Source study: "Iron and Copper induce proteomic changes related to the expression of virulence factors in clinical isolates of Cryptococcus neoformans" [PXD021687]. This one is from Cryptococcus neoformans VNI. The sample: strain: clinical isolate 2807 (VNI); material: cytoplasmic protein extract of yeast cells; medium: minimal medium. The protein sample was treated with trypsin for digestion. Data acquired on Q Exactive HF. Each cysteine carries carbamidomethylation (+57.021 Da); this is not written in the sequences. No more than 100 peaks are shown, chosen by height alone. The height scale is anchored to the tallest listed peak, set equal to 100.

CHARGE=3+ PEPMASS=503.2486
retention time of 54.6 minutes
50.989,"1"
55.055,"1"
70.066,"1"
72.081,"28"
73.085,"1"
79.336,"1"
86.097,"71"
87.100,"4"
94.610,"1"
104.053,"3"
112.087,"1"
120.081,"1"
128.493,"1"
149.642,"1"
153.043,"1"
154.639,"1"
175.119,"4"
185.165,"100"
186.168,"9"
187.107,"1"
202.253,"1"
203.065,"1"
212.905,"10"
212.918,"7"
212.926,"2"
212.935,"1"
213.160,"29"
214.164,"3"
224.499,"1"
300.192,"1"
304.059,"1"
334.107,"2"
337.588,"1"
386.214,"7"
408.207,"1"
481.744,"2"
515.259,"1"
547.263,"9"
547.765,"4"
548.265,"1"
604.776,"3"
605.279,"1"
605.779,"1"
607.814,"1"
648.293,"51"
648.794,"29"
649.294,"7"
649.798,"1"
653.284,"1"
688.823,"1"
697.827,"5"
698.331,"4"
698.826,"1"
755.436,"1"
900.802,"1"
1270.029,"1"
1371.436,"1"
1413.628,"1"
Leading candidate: LVSDMFSGREPNR
Estimated confidence: 99%
PTMs: none
Formula: C63H102N20O21S
Monoisotopic mass: 1506.7249 Da
Bond coverage: 9 of 12
Labelled peaks: 175.119 -> y(1); 386.214 -> y(3); 515.259 -> y(4); 408.207 -> y(7)++; 481.744 -> y(8)++; 547.263 -> y(9)++; 604.776 -> y(10)++; 648.293 -> y(11)++; 697.827 -> y(12)++; 213.160 -> b(2); 300.192 -> b(3); 688.823 -> y(12)-H2O++; 185.165 -> a(2); 187.107 -> int VS; 203.065 -> int SD; 334.107 -> int SDM; 70.066 -> imm(P); 72.081 -> imm(V); 86.097 -> imm(L/I); 104.053 -> imm(M); 112.087 -> imm(R-NH3); 120.081 -> imm(F); 73.085 -> imm(V) M+1; 87.100 -> imm(L/I) M+1; 186.168 -> a(2) M+1; 214.164 -> b(2) M+1; 547.765 -> y(9)++ M+1; 548.265 -> y(9)++ M+2; 605.279 -> y(10)++ M+1; 605.779 -> y(10)++ M+2; 648.794 -> y(11)++ M+1; 649.294 -> y(11)++ M+2; 649.798 -> y(11)++ M+3; 698.331 -> y(12)++ M+1